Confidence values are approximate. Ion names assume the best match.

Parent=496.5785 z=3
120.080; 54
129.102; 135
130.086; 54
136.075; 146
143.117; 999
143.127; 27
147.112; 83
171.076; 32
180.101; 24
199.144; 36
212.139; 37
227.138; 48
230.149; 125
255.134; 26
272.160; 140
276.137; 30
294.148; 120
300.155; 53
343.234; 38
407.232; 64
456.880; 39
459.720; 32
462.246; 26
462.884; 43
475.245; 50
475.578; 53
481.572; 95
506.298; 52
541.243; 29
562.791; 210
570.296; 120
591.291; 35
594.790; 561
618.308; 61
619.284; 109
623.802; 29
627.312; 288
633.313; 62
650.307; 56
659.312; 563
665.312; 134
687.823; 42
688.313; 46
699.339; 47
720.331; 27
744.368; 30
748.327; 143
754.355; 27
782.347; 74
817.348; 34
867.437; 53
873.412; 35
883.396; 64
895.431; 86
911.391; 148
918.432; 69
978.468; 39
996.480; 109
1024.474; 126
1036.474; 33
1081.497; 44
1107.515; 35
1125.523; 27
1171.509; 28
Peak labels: 120.080 [imm(F)], 129.102 [y(1)-H2O], 130.086 [y(1)-NH3], 136.075 [imm(Y)], 147.112 [y(1)], 230.149 [y(2)-CH4SO], 272.160 [a(2)], 276.137 [y(2)-H2O], 294.148 [y(2)], 300.155 [b(2)], 343.234 [y(3)-CH4SO], 407.232 [y(3)], 459.720 [b(7)++], 475.245 [prec-CH4SO+++], 475.578 [prec-CH4SO+++ iso1], 506.298 [y(4)-CH4SO], 562.791 [y(9)-CH4SO++], 570.296 [y(4)], 594.790 [y(9)++], 687.823 [y(10)++], 699.339 [y(5)], 744.368 [prec++], 918.432 [b(7)], 1081.497 [b(8)]
Best match: LE(cam)GREFEYLM(ox)K 40% or (cam)-LEGREFEYLM(ox)K 30%

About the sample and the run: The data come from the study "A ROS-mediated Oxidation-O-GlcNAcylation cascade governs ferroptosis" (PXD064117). Sample origin: Homo sapiens. Conditions of this sample: material: immunoprecipitated FOXK2 protein; extract: FOXK2 immunoprecipitation, S-Trap digest. Proteins were digested with trypsin. The spectra come from Orbitrap Fusion Lumos, and fragmentation was by HCD.